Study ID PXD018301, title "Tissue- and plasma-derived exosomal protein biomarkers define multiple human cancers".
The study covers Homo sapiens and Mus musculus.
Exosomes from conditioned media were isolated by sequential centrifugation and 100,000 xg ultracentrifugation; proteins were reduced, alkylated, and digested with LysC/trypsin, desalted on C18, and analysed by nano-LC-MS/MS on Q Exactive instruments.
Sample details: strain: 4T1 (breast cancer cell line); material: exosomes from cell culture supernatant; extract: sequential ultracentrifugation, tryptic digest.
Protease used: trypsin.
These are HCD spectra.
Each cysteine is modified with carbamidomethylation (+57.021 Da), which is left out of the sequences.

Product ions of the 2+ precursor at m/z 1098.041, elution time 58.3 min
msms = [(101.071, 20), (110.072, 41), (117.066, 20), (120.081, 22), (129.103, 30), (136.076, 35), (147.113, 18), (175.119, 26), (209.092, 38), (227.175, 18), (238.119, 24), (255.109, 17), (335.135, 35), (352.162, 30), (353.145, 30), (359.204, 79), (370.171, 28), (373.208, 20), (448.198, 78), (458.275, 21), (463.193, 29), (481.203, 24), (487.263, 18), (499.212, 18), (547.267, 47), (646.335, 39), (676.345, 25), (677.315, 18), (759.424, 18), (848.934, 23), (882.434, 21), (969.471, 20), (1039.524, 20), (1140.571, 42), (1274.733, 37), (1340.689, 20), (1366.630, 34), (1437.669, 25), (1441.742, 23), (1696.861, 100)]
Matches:
1. EPGSQPGTTTVTSYLSMVPSR, 90%
Calculated monoisotopic mass: 2194.0576 Da
Explained intensity: 46%
Bond coverage: 9 of 20
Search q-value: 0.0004
Matched peaks: y1 +R 175.119, y3 +PS 359.204, y4 +V 458.275, y6 +SM 676.345, y9 +SYL 1039.524, y10 +T 1140.571, y12 +TV 1340.689, y13 +T 1441.742, y16 +PGT 1696.861, y16 2+ 848.934, b5 499.212, b2-H2O 209.092, b4-H2O 353.145, b5-H2O 481.203, int PGSQ 370.171, imm Q 101.071, imm Y 136.076